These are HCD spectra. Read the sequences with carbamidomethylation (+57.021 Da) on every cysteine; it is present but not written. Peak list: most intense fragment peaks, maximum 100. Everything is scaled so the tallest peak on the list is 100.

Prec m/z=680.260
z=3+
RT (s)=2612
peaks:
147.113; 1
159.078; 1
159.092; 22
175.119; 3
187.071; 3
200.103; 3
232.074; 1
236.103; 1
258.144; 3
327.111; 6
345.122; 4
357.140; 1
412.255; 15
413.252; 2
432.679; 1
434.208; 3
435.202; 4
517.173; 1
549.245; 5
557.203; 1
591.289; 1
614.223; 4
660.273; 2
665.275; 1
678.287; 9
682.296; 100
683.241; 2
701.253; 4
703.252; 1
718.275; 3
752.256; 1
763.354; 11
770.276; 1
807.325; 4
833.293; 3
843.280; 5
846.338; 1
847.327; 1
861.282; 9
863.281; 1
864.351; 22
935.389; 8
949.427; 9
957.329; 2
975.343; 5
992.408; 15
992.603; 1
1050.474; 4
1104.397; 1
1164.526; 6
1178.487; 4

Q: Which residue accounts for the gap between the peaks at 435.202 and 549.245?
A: The difference is 114.043, which corresponds to asparagine (N), residue mass 114.043.

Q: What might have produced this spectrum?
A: PSCPN[Deamidated]GSCWGAGEENCQK [99%]

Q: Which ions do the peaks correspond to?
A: {"147.11": "y1", "435.20": "y3", "549.25": "y4", "678.29": "y5", "807.33": "y6", "864.35": "y7", "432.68": "y7 2+", "935.39": "y8", "992.41": "y9", "1178.49": "y10", "345.12": "b3", "557.20": "b5", "614.22": "b6", "701.25": "b7", "861.28": "b8", "258.14": "y2-NH3", "660.27": "y5-H2O", "846.34": "y7-H2O", "847.33": "y7-NH3", "327.11": "b3-H2O", "683.24": "b7-H2O", "843.28": "b8-H2O", "833.29": "a8", "159.08": "internal-GE-CO", "187.07": "internal-GE", "357.14": "internal-PN[Deamidated]GS", "517.17": "internal-PN[Deamidated]GSC", "703.25": "internal-PN[Deamidated]GSCW", "159.09": "imm(W)"}

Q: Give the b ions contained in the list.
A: b3, b5, b6, b7 and b8.

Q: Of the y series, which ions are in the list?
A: y1, y3, y4, y5, y6, y7, y8, y9 and y10.

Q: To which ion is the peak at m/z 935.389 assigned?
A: mz=935.389; ion=y8; description=the last 8 residues (AGEENCQK), charge 1+

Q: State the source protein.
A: Epidermal growth factor receptor (EGFR, P00533), residues 192 to 209.